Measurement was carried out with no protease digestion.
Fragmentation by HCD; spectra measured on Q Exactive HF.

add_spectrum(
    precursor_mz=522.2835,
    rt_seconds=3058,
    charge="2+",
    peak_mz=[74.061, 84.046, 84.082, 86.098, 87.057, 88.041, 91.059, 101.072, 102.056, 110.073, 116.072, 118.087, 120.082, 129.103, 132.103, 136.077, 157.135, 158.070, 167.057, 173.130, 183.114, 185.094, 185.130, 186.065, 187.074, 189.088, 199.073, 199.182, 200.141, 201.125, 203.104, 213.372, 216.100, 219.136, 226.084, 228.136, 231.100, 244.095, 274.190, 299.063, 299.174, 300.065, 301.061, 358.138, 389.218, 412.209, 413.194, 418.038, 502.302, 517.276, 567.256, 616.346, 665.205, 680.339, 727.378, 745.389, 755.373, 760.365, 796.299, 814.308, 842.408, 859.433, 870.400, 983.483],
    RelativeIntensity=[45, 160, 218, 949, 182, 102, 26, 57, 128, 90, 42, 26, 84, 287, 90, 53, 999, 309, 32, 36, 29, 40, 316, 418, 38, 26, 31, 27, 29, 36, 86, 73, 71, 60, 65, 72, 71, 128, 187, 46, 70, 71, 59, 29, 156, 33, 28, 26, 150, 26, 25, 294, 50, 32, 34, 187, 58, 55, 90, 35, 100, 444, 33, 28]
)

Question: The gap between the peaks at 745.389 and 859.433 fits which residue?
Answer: That is a gap of 114.044, so it matches asparagine (N) (residue mass 114.043).

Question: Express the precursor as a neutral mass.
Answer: Neutral mass: 1042.552 Da; formula: (m/z − 1.00728) × 2.

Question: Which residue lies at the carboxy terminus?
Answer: Valine (V)

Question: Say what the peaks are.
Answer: 118.087 (y1) | 274.190 (y2) | 389.218 (y3) | 502.302 (y4) | 616.346 (y5) | 745.389 (y6) | 859.433 (y7) | 185.130 (b2) | 299.174 (b3) | 727.378 (y6-H2O) | 842.408 (y7-NH3) | 157.135 (a2) | 200.141 (LN-CO internal) | 216.100 (NE-CO internal) | 226.084 (NE-H2O internal) | 228.136 (LN internal) | 244.095 (NE internal) | 358.138 (NEN internal) | 84.046 (immonium E-H2O) | 86.098 (immonium L/I) | 87.057 (immonium N) | 88.041 (immonium D) | 102.056 (immonium E)

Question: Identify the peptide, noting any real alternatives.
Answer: ALNENIDRV
Probability: 99%

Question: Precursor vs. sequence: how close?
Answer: Error +11.2 ppm vs. calculated m/z 522.2776.

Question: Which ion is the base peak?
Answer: The peak at m/z 157.135 is a2: the first 2 residues (AL), charge 1+, minus CO.

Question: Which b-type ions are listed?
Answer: b2 and b3.